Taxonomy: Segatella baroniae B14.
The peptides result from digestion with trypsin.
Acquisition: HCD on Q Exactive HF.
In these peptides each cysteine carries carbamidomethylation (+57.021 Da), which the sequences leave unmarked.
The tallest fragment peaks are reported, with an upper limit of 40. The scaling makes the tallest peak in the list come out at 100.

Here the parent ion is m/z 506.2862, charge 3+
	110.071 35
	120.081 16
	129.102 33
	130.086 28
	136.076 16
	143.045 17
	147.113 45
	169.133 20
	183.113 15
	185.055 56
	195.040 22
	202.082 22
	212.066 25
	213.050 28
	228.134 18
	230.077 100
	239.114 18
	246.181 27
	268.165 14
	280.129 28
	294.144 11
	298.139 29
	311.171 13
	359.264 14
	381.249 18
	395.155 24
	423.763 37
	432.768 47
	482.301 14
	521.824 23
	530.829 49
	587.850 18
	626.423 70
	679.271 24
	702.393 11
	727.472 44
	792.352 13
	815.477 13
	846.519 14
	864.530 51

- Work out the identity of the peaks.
  immonium H 110.071
y1-H2O 129.102
y1-NH3 130.086
y1 147.113
a2 202.082
b2-H2O 212.066
b2-NH3 213.050
int(NI) 228.134
b2 230.077
int(HT) 239.114
y2 246.181
int(PAV) 268.165
int(NPV) 311.171
y3 359.264
int(PAVL) 381.249
y8-H2O++ 423.763
y8++ 432.768
y9++ 482.301
y10-H2O++ 521.824
y10++ 530.829
y11++ 587.850
y6 626.423
y7 727.472
y8-H2O 846.519
y8 864.530

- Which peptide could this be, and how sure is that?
  DNINPVHTPAVLVK (0.99)